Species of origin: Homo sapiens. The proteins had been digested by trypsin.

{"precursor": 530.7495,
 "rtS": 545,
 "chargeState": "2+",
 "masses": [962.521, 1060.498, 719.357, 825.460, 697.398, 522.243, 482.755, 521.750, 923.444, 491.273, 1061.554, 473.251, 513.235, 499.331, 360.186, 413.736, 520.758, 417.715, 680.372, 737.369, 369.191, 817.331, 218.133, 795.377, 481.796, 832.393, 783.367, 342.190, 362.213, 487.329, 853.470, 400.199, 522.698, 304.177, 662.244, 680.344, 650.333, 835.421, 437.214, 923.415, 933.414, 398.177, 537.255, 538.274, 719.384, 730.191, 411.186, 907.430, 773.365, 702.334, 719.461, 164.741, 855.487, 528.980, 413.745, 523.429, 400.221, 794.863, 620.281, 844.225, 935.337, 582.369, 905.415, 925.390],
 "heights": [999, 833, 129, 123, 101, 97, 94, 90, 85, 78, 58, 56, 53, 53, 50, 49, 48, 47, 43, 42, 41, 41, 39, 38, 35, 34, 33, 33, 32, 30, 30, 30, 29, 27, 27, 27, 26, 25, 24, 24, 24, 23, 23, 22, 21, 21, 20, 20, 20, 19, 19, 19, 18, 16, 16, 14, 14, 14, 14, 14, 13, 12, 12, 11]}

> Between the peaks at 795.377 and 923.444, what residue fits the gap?
Gap 128.067: glutamine (Q), residue mass 128.059.

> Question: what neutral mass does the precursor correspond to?
From (m/z − 1.00728) × 2 we get 1059.484 Da.

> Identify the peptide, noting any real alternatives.
1. HQDRLS(+79.97)PK (prob. 0.99)

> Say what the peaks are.
ion	m/z
b(6)-98^2+	360.186
parent-18^2+	521.750
parent-17^2+	522.243
b(4)	537.255
y(5)-98	582.369
b(5)	650.333
y(5)	680.344
y(6)-98	697.398
b(6)-98	719.357
y(6)	795.377
b(6)	817.331
y(7)-98	825.460
y(7)-18	905.415
y(7)	923.444
parent	1060.498

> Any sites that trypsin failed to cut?
Cleavage did not occur after R4; the total is 1.

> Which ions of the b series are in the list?
b4, b5 and b6.